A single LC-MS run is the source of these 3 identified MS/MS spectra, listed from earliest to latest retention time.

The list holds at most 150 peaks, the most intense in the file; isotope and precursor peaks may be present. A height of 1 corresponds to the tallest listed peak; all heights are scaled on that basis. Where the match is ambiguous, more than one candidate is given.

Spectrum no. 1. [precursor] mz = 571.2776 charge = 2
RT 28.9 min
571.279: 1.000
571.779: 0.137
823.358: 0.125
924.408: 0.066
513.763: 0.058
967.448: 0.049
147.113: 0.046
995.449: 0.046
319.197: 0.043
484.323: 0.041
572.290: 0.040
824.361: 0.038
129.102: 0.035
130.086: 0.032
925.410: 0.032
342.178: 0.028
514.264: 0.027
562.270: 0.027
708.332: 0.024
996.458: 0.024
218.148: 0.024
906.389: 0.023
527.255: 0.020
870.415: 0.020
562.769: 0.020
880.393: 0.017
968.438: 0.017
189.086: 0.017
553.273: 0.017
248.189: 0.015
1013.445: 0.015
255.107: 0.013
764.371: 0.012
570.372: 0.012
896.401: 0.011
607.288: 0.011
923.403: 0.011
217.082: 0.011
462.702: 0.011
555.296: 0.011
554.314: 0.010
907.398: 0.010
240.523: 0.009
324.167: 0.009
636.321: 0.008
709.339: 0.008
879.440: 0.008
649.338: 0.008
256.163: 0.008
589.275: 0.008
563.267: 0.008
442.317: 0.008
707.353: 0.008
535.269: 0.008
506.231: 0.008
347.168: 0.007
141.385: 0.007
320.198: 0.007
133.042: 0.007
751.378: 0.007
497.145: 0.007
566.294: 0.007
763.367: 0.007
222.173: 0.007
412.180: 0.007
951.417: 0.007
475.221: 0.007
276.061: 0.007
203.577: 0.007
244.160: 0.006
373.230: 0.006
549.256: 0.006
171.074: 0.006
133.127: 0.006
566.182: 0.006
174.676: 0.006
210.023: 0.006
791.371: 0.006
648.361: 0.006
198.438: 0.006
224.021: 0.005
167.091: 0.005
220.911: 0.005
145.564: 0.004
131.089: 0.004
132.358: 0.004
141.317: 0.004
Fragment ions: 147.113 y1 +K | 218.148 y2 +A | 319.197 y3 +T | 535.269 y5 +TD | 636.321 y6 +T | 707.353 y7 +A | 870.415 y8 +Y | 513.763 y9(2+) +R | 506.231 b4 | 607.288 b5 +T | 708.332 b6 +T | 823.358 b7 +D | 412.180 b7(2+) | 924.408 b8 +T | 462.702 b8(2+) | 995.449 b9 +A | 129.102 y1-H2O | 130.086 y1-NH3 | 255.107 b2-NH3 | 589.275 b5-H2O | 906.389 b8-H2O | 967.448 a9 | 562.270 parent-H2O(2+) | 571.279 parent(2+) | 189.086 internal-TD-CO | 217.082 internal-TD | 131.089 y1-NH3+i | 320.198 y3+i | 514.264 y9(2+)+i | 562.769 parent-H2O(2+)+i | 563.267 parent-H2O(2+)+2i | 571.779 parent(2+)+i | 709.339 b6+i | 824.361 b7+i | 907.398 b8-H2O+i | 925.410 b8+i | 996.458 b9+i
Likeliest peptide: DRYATTDTAK - very high
Precursor error: -0.4 ppm | Matched intensity: 80% | Bond coverage: 9 of 9 | Organism: Homo sapiens | Order taken from the database: none

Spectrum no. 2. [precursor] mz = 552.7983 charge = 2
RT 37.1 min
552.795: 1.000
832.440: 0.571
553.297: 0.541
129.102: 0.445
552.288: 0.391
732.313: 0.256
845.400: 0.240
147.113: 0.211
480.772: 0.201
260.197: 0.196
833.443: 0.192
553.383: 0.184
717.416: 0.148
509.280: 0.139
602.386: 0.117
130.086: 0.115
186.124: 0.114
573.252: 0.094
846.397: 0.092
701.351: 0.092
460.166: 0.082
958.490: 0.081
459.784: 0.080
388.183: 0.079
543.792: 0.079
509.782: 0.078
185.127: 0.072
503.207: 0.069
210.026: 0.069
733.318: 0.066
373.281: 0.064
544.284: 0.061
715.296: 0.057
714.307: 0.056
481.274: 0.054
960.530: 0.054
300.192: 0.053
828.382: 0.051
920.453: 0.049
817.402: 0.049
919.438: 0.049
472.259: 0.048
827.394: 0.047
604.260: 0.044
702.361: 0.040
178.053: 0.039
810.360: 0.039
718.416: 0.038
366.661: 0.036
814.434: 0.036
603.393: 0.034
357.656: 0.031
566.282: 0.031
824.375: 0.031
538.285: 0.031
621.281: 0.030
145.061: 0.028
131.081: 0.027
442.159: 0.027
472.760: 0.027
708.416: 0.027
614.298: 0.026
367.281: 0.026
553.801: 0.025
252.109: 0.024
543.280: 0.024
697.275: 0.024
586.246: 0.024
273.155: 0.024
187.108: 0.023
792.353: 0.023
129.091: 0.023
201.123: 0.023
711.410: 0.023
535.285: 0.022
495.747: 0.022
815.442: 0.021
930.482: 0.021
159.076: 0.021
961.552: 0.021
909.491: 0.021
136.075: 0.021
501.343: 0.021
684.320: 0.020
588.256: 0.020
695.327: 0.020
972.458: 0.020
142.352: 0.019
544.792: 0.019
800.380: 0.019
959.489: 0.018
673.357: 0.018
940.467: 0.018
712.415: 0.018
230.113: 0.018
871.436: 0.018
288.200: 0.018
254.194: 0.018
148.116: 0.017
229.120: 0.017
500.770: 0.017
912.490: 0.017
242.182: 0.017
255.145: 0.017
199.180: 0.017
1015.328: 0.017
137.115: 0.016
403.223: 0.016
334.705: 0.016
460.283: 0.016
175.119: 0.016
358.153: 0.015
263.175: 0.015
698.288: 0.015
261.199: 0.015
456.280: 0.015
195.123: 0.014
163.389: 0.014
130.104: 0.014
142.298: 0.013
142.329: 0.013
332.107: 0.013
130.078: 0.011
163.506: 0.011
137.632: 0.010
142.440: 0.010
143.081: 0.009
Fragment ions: 147.113 y1 +K | 260.197 y2 +I | 373.281 y3 +I | 501.343 y4 +Q | 602.386 y5 +T | 717.416 y6 +D | 832.440 y7 +D | 960.530 y8 +K | 480.772 y8(2+) | 509.280 y9(2+) +G | 145.061 b2 +SG | 273.155 b3 +K | 388.183 b4 +D | 503.207 b5 +D | 252.109 b5(2+) | 604.260 b6 +T | 732.313 b7 +Q | 366.661 b7(2+) | 845.400 b8 +I | 958.490 b9 +I | 129.102 y1-H2O | 130.086 y1-NH3 | 814.434 y7-H2O | 472.259 y8-NH3(2+) | 500.770 y9-NH3(2+) | 255.145 b3-H2O | 586.246 b6-H2O | 714.307 b7-H2O | 715.296 b7-NH3 | 357.656 b7-H2O(2+) | 358.153 b7-NH3(2+) | 827.394 b8-H2O | 828.382 b8-NH3 | 940.467 b9-H2O | 817.402 a8 | 930.482 a9 | 543.792 parent-H2O(2+) | 544.284 parent-NH3(2+) | 552.795 parent(2+) | 186.124 internal-GK | 230.113 internal-TQ | 332.107 internal-DDT | 456.280 internal-TQII | 460.166 internal-DDTQ | 130.104 y1-H2O+i | 148.116 y1+i | 261.199 y2+i | 472.760 y8-NH3(2+)+i | 481.274 y8(2+)+i | 509.782 y9(2+)+i | 553.297 parent(2+)+i | 553.801 parent(2+)+2i | 603.393 y5+i | 718.416 y6+i | 733.318 b7+i | 815.442 y7-H2O+i | 833.443 y7+i | 846.397 b8+i | 959.489 b9+i
Likeliest peptide: SGKDDTQIIK - very high
Precursor error: -0.2 ppm | Matched intensity: 73% | Bond coverage: 9 of 9 | Organism: Homo sapiens | Order taken from the database: none

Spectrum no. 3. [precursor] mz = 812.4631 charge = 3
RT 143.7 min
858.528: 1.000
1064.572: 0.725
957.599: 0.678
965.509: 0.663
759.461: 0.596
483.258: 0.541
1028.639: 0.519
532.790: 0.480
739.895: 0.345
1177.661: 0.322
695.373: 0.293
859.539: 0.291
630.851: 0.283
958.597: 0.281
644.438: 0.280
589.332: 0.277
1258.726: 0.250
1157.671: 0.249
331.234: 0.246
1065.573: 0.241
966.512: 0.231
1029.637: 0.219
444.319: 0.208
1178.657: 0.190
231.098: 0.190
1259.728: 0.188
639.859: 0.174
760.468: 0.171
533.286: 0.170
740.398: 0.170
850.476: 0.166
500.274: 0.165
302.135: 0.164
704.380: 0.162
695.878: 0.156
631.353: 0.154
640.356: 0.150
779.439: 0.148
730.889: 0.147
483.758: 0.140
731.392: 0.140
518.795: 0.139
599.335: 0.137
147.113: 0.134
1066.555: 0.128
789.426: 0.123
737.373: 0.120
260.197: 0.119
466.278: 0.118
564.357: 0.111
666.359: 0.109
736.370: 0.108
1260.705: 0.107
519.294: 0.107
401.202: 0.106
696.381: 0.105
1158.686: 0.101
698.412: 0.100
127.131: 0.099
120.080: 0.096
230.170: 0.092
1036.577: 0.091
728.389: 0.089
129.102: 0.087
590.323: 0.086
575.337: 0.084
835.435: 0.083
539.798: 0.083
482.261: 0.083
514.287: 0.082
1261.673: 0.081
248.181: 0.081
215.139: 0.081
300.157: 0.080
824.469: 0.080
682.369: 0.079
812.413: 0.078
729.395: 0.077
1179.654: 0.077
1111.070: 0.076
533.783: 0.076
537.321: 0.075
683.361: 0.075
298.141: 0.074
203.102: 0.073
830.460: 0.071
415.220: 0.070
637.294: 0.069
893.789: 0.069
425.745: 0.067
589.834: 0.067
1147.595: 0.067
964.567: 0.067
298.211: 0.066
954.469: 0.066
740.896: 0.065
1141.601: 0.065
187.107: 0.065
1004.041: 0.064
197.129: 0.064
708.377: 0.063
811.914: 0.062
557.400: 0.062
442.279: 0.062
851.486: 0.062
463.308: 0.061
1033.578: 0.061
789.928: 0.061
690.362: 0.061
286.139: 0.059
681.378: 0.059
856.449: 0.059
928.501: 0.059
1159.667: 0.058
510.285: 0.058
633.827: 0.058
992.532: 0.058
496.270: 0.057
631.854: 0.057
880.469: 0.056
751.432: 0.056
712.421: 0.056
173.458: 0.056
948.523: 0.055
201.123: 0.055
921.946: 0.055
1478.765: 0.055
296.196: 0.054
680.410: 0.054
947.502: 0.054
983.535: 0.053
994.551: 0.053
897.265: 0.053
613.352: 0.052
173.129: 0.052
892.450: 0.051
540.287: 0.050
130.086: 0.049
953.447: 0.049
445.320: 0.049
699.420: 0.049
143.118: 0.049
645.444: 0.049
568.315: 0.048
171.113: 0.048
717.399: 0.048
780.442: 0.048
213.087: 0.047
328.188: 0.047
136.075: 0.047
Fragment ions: 147.113 y1 +K | 260.197 y2 +I | 331.234 y3 +A | 444.319 y4 +L | 557.400 y5 +I | 644.438 y6 +S | 759.461 y7 +D | 858.528 y8 +V | 957.599 y9 +V | 1028.639 y10 +A | 1157.671 y11 +E | 1258.726 y12 +T | 466.278 b4 | 537.321 b5 +A | 666.359 b6 +E | 779.439 b7 +L | 850.476 b8 +A | 425.745 b8(2+) | 965.509 b9 +D | 483.258 b9(2+) | 1064.572 b10 +V | 532.790 b10(2+) | 1177.661 b11 +L | 589.332 b11(2+) | 639.859 b12(2+) +T | 704.380 b13(2+) +E | 1478.765 b14 +A | 739.895 b14(2+) | 789.426 b15(2+) +V | 129.102 y1-H2O | 130.086 y1-NH3 | 947.502 b9-H2O | 1260.705 b12-H2O | 1261.673 b12-NH3 | 630.851 b12-H2O(2+) | 695.373 b13-H2O(2+) | 730.889 b14-H2O(2+) | 830.460 b16-NH3(2+) | 1036.577 a10 | 143.118 internal-AV-CO | 171.113 internal-AV | 173.129 internal-SI-CO | 197.129 internal-LT-H2O | 201.123 internal-SI | 203.102 internal-TE-CO | 213.087 internal-TE-H2O | 215.139 internal-LT | 231.098 internal-TE | 286.139 internal-ADV | 298.211 internal-ILA | 300.157 internal-LAD | 302.135 internal-TEA | 328.188 internal-DVL | 401.202 internal-TEAV | 415.220 internal-LTEA | 445.320 y4+i | 483.758 b9(2+)+i | 589.834 b11(2+)+i | 631.353 b12-H2O(2+)+i | 631.854 b12-H2O(2+)+2i | 640.356 b12(2+)+i | 645.444 y6+i | 695.878 b13-H2O(2+)+i | 696.381 b13-H2O(2+)+2i | 731.392 b14-H2O(2+)+i | 740.398 b14(2+)+i | 740.896 b14(2+)+2i | 760.468 y7+i | 780.442 b7+i | 789.928 b15(2+)+i | 851.486 b8+i | 859.539 y8+i | 958.597 y9+i | 966.512 b9+i | 1029.637 y10+i | 1065.573 b10+i | 1178.657 b11+i | 1179.654 b11+2i | 1259.728 y12+i
Likeliest peptide: TKVHAELADVLTEAVVDSILAIK - very high
Precursor error: -0.3 ppm | Matched intensity: 74% | Bond coverage: 19 of 22 | Organism: Homo sapiens | Order taken from the database: T1-H4

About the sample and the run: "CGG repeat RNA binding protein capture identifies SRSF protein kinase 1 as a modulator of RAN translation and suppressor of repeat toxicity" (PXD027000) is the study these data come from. Organism: Homo sapiens. Recorded for this sample: strain: HEK293T; material: cells; extract: FLAG pull-down of PP7-tagged RNA. Proteolysis: trypsin. MS/MS on Orbitrap Fusion, fragmentation by HCD.